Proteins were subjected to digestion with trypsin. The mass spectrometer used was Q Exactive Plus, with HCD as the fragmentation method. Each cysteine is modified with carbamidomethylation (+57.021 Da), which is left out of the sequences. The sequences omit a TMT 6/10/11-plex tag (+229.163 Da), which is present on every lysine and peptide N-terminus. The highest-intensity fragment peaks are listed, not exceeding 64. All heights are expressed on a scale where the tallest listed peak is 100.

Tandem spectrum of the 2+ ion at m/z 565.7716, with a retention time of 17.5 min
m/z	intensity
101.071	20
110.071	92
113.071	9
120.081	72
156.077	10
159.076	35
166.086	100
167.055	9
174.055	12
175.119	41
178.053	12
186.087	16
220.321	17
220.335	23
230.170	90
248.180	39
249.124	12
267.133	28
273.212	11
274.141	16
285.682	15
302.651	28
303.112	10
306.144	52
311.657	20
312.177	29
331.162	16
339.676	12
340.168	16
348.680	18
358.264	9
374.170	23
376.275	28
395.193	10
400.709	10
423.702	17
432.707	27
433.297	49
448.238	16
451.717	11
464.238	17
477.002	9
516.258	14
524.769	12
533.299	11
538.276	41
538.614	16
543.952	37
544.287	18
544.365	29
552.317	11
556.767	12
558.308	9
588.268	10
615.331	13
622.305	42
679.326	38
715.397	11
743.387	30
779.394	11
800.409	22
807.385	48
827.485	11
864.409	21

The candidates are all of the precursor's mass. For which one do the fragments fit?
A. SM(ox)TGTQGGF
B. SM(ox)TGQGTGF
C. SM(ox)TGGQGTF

C
b and y ions that find a matching peak: 3 for A, 4 for B and 7 for C.

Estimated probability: 0.99
Peaks accounted for: 166.086 (y1 +F), 267.133 (y2 +T), 464.238 (b2 +SM(ox)), 622.305 (b4 +TG), 679.326 (b5 +G), 807.385 (b6 +Q), 864.409 (b7 +G), 249.124 (y2-H2O), 306.144 (y3-H2O), 558.308 (b4-CH4SO), 615.331 (b5-CH4SO), 743.387 (b6-CH4SO), 800.409 (b7-CH4SO), 779.394 (a6), 556.767 (prec-H2O++), 101.071 (imm Q), 120.081 (imm F), 230.170 (tag ion)